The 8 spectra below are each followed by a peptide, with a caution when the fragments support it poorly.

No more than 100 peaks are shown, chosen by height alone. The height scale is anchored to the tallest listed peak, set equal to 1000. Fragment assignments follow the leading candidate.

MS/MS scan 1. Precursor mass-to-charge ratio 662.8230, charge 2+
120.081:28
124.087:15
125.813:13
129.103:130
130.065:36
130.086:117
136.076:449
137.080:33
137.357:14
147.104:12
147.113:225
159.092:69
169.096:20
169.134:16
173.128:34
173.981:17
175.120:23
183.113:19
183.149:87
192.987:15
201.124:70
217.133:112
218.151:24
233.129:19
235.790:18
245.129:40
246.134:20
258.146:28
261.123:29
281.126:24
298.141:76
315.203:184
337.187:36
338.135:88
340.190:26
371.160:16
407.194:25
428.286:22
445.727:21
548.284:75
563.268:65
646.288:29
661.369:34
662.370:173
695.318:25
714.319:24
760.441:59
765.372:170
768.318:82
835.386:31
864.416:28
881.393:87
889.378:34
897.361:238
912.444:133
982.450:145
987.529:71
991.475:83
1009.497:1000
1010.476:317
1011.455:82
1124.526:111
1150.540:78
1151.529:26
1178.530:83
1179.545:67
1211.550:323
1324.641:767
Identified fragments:
ion	m/z
y1 +K	147.113
y2 +A	218.151
y3 +P	315.203
y4 +L	428.286
y7 +AD[+21.9819]E	765.372
y8 +F	912.444
y9 +P	1009.497
y10 +D	1124.526
y11 +S	1211.550
b2 +LS	201.124
b7	768.318
b8 +E	897.361
b11 +LPA	1178.530
y1-H2O	129.103
y1-NH3	130.086
y9-H2O	991.475
b2-H2O	183.113
b3-H2O	298.141
a2	173.128
a11	1150.540
parent	1324.641
internal PA	169.096
internal PF-CO	217.133
internal PF	245.129
imm. F	120.081
Match: LSDPFADELPAK, carrying a sodium ion in place of a proton (+21.982 Da) at an undetermined site (fairly confident)

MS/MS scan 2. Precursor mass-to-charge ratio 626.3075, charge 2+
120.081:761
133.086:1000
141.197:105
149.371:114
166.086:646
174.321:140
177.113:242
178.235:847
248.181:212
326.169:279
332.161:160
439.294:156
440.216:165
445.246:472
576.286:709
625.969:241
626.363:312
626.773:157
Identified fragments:
ion	m/z
y1 +F	166.086
b3 +SPF	332.161
b4 +L	445.246
b5 +M	576.286
internal PID	326.169
internal PIDN	440.216
imm. F	120.081
Match: SPFLMPIDNAF (fairly confident)
Residues whose order the peaks leave open: S1-F3, P6-A10

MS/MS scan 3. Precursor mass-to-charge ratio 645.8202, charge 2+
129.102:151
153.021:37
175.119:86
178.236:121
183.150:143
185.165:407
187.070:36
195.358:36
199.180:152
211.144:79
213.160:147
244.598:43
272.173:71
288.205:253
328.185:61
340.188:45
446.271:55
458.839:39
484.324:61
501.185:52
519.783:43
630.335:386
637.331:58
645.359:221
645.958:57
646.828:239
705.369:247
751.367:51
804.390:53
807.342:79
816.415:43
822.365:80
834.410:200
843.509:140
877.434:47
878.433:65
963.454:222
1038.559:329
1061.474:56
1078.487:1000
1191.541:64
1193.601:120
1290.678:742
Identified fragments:
ion	m/z
y1 +R	175.119
y2 +L	288.205
y4 +AS	446.271
y6 +GW[+15.9949]	705.369
y7 +E	834.410
y8 +E	963.454
y9 +D	1078.487
b2 +VL	213.160
b3 +D	328.185
y5-H2O	630.335
a2	185.165
internal EG	187.070
Match: VLDEEGW[+15.9949]ASLR (leaning)

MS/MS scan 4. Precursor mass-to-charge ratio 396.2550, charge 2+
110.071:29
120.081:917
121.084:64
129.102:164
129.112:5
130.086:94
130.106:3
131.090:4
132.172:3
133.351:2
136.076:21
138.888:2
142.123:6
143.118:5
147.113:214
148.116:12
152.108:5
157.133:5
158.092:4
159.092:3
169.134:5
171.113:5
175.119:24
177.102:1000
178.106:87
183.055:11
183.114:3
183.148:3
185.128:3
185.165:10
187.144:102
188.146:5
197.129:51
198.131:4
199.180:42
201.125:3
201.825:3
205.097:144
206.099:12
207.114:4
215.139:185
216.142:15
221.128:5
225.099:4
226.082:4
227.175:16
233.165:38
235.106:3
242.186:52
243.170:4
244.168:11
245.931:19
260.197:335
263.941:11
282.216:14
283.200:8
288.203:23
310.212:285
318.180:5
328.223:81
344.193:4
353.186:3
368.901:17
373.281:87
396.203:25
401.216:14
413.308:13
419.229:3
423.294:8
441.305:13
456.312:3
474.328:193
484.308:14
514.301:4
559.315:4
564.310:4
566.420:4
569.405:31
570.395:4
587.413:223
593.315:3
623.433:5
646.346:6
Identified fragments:
ion	m/z
y1 +K	147.113
y2 +L	260.197
y3 +I	373.281
y4 +T	474.328
y5 +L	587.413
b2 +GF	205.097
b3 +L	318.180
b4 +T	419.229
y1-H2O	129.102
y1-NH3	130.086
y2-H2O	242.186
y2-NH3	243.170
y5-H2O	569.405
b4-H2O	401.216
b5-H2O	514.301
a2	177.102
internal LT-CO	187.144
internal LT-H2O	197.129
internal IL-CO	199.180
internal LT	215.139
internal IL	227.175
internal LTI-H2O	310.212
internal LTI	328.223
internal LTIL	441.305
imm. F	120.081
imm. F isotope	121.084
y1-H2O isotope	130.106
y1-NH3 isotope	131.090
y1 isotope	148.116
a2 isotope	178.106
internal LT-CO isotope	188.146
internal LT-H2O isotope	198.131
b2 isotope	206.099
internal LT isotope	216.142
Match: GFLTILK (confident)
Residues whose order the peaks leave open: G1-F2

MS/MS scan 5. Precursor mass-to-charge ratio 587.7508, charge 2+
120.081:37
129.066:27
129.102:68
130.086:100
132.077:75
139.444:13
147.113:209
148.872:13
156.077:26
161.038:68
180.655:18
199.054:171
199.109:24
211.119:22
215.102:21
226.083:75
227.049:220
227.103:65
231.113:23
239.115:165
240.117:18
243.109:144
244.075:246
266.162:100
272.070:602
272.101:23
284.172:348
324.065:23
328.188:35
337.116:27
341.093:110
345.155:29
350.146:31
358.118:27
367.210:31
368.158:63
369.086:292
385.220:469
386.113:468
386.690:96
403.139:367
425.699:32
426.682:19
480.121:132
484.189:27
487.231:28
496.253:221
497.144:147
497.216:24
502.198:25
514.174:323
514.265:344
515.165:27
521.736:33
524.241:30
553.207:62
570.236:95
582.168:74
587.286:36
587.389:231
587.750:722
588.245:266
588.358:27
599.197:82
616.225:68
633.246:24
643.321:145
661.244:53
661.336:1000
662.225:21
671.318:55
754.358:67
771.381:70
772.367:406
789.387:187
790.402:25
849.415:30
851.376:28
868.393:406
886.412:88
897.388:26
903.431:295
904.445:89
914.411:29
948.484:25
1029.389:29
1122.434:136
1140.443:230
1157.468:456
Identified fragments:
ion	m/z
y1 +K	147.113
y2 +H	284.172
y3 +T	385.220
y4 +E	514.265
y5 +F	661.336
y6 +Q	789.387
y7 +N	903.431
b2 +C[+57.0215]Q[-17.0265]	272.070
b3 +N	386.113
b4 +Q	514.174
b5 +F	661.244
y1-H2O	129.102
y1-NH3	130.086
y2-H2O	266.162
y3-H2O	367.210
y4-H2O	496.253
y5-H2O	643.321
y6-H2O	771.381
y6-NH3	772.367
y6-NH3^2+	386.690
y7-NH3	886.412
b3-NH3	369.086
b4-NH3	497.144
a2	244.075
a3	358.118
a5	633.246
parent^2+	587.750
internal TH-CO	211.119
internal Q[-17.0265]N	226.083
internal TH	239.115
internal NQ	243.109
internal ETH-H2O	350.146
internal ETH	368.158
imm. F	120.081
internal TH isotope	240.117
Match: C[+57.0215]Q[-17.0265]NQFETHK (leaning)

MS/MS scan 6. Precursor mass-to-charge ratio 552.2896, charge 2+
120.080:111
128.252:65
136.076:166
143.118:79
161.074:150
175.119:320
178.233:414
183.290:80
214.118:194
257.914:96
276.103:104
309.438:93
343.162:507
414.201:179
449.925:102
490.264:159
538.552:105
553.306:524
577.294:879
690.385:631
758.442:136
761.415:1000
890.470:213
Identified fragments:
ion	m/z
y1 +R	175.119
y4 +SLD	490.264
y5 +S	577.294
y6 +L	690.385
y7 +A	761.415
y8 +E	890.470
b2 +[+43.0058]-GL	214.118
b3 +E	343.162
b4 +A	414.201
Match: [+43.0058]-GLEALSSLDR (fairly confident)
Residues whose order the peaks leave open: G1-L2, S7-D9

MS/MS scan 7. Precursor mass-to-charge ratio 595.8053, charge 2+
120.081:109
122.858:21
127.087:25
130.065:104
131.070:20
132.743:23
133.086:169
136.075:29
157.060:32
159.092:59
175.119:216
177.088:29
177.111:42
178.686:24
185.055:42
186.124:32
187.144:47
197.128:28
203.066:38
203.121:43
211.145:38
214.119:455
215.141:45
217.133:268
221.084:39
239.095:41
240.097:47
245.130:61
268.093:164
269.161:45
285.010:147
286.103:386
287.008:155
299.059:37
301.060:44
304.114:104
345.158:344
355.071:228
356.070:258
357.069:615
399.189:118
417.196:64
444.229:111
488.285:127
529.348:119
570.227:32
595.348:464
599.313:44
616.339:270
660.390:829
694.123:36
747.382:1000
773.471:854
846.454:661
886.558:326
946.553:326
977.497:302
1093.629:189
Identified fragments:
ion	m/z
y1 +R	175.119
y4 +ALE	488.285
y5 +Q	616.339
y6 +M	747.382
y7 +V	846.454
y8 +M	977.497
b2 +[+43.0058]-GL	214.119
b3 +M	345.158
b4 +V	444.229
y5-NH3	599.313
a2	186.124
Match: [+43.0058]-GLMVMQALER (leaning)

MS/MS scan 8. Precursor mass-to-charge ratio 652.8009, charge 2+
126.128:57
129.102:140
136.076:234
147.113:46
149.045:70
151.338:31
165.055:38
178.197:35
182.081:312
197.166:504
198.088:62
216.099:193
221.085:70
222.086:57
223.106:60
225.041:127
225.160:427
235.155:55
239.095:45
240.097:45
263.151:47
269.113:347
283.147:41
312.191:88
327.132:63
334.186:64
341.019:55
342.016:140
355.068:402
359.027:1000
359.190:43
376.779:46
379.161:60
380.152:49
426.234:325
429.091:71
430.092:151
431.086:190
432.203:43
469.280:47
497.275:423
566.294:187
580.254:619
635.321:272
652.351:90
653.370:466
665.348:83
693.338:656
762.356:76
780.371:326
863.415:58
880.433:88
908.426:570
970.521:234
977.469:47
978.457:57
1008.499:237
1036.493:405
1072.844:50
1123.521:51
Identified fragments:
ion	m/z
y1 +Y	182.081
y2 +S	269.113
b4	580.254
b5 +I	693.338
b6 +S	780.371
b7 +Q	908.426
b8 +Q	1036.493
b9 +S	1123.521
y3-H2O	379.161
b6-H2O	762.356
a5	665.348
a7	880.433
a8	1008.499
imm. Y	136.076
Match: RYMEISQQSY (confident)
Residues whose order the peaks leave open: R1-E4

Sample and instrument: The study's record names Spodoptera frugiperda and Trichoplusia ni. Enzymatic digestion was performed using trypsin. Charge deconvolution was applied to those fragments whose charge was readable.